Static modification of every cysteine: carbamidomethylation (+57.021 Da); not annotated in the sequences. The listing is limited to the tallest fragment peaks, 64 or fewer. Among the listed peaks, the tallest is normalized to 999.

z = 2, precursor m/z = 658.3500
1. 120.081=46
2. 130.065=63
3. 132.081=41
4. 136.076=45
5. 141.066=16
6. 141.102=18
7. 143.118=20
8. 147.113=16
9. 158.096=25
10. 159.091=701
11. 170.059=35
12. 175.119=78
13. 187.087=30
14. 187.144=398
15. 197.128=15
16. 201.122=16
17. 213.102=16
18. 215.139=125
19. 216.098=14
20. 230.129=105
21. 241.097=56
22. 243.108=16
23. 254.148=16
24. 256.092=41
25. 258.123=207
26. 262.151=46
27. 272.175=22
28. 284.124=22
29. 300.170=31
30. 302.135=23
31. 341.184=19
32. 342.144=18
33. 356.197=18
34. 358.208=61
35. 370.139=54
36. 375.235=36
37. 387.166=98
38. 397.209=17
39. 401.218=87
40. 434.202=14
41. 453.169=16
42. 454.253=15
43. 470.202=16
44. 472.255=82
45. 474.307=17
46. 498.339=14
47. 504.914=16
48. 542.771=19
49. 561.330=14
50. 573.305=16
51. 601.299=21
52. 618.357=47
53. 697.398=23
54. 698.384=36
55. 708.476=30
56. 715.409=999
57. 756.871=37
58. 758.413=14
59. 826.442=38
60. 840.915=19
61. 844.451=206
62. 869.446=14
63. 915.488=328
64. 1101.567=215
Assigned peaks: W immonium (159.091), y1+ (175.119), a2+ (187.144), b2-H2O+ (197.128), internal IS (201.122), b2+ (215.139), internal WA-CO (230.129), internal WA (258.123), y2+ (262.151), internal LW-CO (272.175), internal EPG (284.124), internal LW (300.170), internal PGSV (341.184), y7++ (358.208), y3+ (375.235), internal WAE (387.166), b3+ (401.218), b4+ (472.255), y4+ (474.307), y10-NH3++ (542.771), y5+ (561.330), a5+ (573.305), b5+ (601.299), y6+ (618.357), y7-H2O+ (697.398), y7-NH3+ (698.384), y7+ (715.409), y8-H2O+ (826.442), y8+ (844.451), y9+ (915.488), y10+ (1101.567)
Assignment: TLWAEPGSVISR
How sure: probable
Alternative assignments: none found
PTMs: none; Chemical formula: C59H94N16O18; Theoretical neutral mass: 1314.6932 Da; Precursor error: -5.9 ppm; Share of listed intensity explained: 83%; Source protein: Leukocyte immunoglobulin-like receptor subfamily A member 5 (LILRA5, A6NI73); Observed mass: 1314.685 Da; Residues the ladder does not order: T1-L2

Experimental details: The sample comes from Homo sapiens. Urine ultrafiltration separating proteins (retentate, digested) from endogenous peptides (filtrate); each fractionated into pooled fractions (3-5, 6, 7-9); LC-MS/MS on Q Exactive, duplicate injections. Conditions of this sample: material: urine; clinical group: healthy; extract: protein fraction (ultrafiltration retentate, digested); fraction: fraction 3-5; method: LC-MS/MS, Q Exactive. Peptides were fragmented with HCD.